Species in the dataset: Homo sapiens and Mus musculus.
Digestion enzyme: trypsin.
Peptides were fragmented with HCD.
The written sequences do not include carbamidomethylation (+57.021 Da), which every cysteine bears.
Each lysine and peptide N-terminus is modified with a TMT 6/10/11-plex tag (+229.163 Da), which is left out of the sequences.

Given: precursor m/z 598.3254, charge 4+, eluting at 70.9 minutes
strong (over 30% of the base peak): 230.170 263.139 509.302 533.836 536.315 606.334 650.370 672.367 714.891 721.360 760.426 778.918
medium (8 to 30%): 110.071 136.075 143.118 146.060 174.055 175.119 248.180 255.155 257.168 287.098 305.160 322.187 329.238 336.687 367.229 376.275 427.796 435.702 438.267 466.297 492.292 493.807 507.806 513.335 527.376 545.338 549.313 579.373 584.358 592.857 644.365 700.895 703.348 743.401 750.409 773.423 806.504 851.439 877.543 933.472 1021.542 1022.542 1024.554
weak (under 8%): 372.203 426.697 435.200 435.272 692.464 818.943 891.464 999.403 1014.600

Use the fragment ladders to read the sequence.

Converting the precursor at m/z 598.3254 (4+) to neutral mass gives 2389.272 Da.

Start at 19.018 (water plus a proton) and follow the y series from the C-terminus:
y1 175.119: +156.101 = R
y2 322.187: +147.068 = F
y3 435.272: +113.085 = L/I
y4 492.292: +57.020 = G
y5 549.313: +57.021 = G
y6 606.334: +57.021 = G
y7 721.360: +115.026 = D
y9 891.464: +170.104 = maybe A + V, or G + L/I; order not shown
Remaining mass between the last y ion and MH+: 1498.82 = a gap, not read here

b ions, from the N-terminus, starting at a proton (1.007):
b1 329.238: +328.231 = V with the terminal +229.16
b2 466.297: +137.059 = H
b4 692.464: +226.167 = possibly L/I + L/I
b5 806.504: +114.040 = N
b6 877.543: +71.039 = A
b7 1014.600: +137.057 = H

The complement of y 891.464 lies 485.22 from b 1014.600: a gap, not read here

From these steps alone: VH[gap 226.167]NAH[gap 485.22][gap 170.104]DGGGLFR. Each L may be isoleucine.

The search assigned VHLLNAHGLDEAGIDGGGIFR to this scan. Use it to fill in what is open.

LL weighs 226.168, for the gap of 226.167.
GLDEA weighs 485.212, for the gap of 485.22.
GI weighs 170.106, for the gap of 170.104.
Total: 2389.271 Da calculated, 2389.272 Da from the precursor.

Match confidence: 99%
Peak identities: 175.119 [y(1)] | 322.187 [y(2)] | 435.272 [y(3)] | 492.292 [y(4)] | 549.313 [y(5)] | 606.334 [y(6)] | 721.360 [y(7)] | 891.464 [y(9)] | 329.238 [b(1)] | 466.297 [b(2)] | 692.464 [b(4)] | 806.504 [b(5)] | 877.543 [b(6)] | 1014.600 [b(7)] | 507.806 [b(7)²⁺] | 536.315 [b(8)²⁺] | 592.857 [b(9)²⁺] | 650.370 [b(10)²⁺] | 714.891 [b(11)²⁺] | 750.409 [b(12)²⁺] | 778.918 [b(13)²⁺] | 305.160 [y(2)-NH3] | 703.348 [y(7)-H2O] | 287.098 [int. DGGG] | 110.071 [imm(H)] | 230.170 [tag ion]